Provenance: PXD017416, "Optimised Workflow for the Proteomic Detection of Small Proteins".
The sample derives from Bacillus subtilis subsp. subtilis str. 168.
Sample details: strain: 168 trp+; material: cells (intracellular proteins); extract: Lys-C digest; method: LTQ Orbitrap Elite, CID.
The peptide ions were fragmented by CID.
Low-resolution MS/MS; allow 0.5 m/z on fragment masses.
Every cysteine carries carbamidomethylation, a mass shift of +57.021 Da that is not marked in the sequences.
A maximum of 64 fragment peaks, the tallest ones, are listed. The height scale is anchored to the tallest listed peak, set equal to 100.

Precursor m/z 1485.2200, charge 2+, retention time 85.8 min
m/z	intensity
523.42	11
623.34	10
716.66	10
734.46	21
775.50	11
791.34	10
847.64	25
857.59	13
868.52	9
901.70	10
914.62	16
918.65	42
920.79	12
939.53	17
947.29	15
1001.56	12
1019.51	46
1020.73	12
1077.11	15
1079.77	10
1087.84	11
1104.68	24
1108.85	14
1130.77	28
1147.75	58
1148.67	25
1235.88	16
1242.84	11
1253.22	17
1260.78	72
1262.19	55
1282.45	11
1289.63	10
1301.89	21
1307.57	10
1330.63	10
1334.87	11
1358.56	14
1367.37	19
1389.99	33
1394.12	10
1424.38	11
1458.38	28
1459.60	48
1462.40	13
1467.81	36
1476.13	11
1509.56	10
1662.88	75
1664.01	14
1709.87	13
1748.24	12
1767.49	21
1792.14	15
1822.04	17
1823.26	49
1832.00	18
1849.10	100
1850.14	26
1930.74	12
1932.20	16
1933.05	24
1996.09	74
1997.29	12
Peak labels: 734.46 is y6, 847.64 is y7 +I, 918.65 is y8 +A, 1019.51 is y9 +T, 1147.75 is y10 +Q, 1260.78 is y11 +I, 1389.99 is y12 +E, 1662.88 is y14 +WS, 1792.14 is y15 +E, 1849.10 is y16 +G, 1996.09 is y17 +F, 1262.19 is y23^2, 1709.87 is b16, 901.70 is y8-17, 1130.77 is y10-17, 1242.84 is y11-18, 1832.00 is y16-17, 1367.37 is y25-18^2, 857.59 is b9-18, 1104.68 is b11-17, 1933.05 is b18-18, 1148.67 is y10 isotope, 1664.01 is y14 isotope, 1850.14 is y16 isotope, 1997.29 is y17 isotope
Proposed peptide: AFIN[Deamidated]GNTGVVFGEWSEIQTAIEENQSK, fair; or AFINGN[Deamidated]TGVVFGEWSEIQTAIEENQSK, speculative; or AFINGNTGVVFGEWSEIQTAIEENQSK selected as M+1, speculative
Species: Bacillus subtilis; Measured neutral mass: 2968.425 Da